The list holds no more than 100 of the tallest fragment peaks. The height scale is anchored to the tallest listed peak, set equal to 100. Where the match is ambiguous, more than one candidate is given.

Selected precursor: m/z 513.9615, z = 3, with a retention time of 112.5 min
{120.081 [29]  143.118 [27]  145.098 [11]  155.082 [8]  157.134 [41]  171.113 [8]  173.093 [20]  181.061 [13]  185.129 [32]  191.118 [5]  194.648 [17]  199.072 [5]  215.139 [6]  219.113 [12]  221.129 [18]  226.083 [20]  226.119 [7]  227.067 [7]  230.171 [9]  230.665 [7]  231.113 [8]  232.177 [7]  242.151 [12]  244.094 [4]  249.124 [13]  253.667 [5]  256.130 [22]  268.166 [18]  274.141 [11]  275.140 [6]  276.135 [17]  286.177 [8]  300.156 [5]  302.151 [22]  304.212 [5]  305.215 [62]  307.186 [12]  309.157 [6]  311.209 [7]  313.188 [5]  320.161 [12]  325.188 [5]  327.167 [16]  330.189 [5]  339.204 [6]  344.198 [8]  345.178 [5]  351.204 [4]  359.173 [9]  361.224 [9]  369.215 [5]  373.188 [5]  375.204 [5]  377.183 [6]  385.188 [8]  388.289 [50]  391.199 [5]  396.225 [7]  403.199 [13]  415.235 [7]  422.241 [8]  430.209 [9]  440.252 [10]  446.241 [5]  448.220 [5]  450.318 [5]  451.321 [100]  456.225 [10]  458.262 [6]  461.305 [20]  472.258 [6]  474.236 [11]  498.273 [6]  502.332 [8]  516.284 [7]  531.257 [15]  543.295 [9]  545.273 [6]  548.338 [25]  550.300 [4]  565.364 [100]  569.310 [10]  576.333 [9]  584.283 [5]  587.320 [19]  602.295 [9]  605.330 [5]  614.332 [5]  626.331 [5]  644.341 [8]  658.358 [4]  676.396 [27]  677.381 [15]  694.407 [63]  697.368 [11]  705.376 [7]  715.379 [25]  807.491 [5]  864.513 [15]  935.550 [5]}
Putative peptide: LATATFAGIENK[TMTpro] (99%)
PTMs: a TMTpro tag on K12; Bonds covered: 9 of 11; Protein match: Electrogenic aspartate/glutamate antiporter SLC25A12, mitochondrial (Slc25a12, Q8BH59); Measured neutral mass: 1538.863 Da
Matched peaks:
imm. F: 120.081
GI-CO internal: 143.118
AT-CO internal: 145.098
AT-H2O internal: 155.082
a2: 157.134
GI internal: 171.113
AT internal: 173.093
b2: 185.129
FA-CO internal: 191.118
FA internal: 219.113
TF-CO internal: 221.129
EN-H2O internal: 226.083
TF-H2O internal: 231.113
AGI internal: 242.151
EN internal: 244.094
TF internal: 249.124
TAT-H2O internal: 256.130
b3-H2O: 268.166
TAT internal: 274.141
FAG internal: 276.135
b3: 286.177
GIE internal: 300.156
ATF-H2O internal: 302.151
cleaved tag: 305.215
ATF internal: 320.161
b4-H2O: 339.204
ATAT internal: 345.178
TFAG internal: 377.183
ATFA internal: 391.199
b5-H2O: 440.252
y1: 451.321
b5: 458.262
y2-NH3: 548.338
y2: 565.364
b6-H2O: 587.320
b6: 605.330
b7-H2O: 658.358
y3-H2O: 676.396
y3-NH3: 677.381
y3: 694.407
b8-H2O: 715.379
y4: 807.491
y5: 864.513
y6: 935.550

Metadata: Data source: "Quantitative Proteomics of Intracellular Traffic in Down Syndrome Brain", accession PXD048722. Source species: Mus musculus. Conditions of this sample: strain: Ts65Dn x B6C3F1 offspring; material: cerebral cortex synaptic fraction; extract: Triton-insoluble synaptic fraction. Digestion of the proteins employed trypsin. The peptides were measured on Orbitrap Fusion.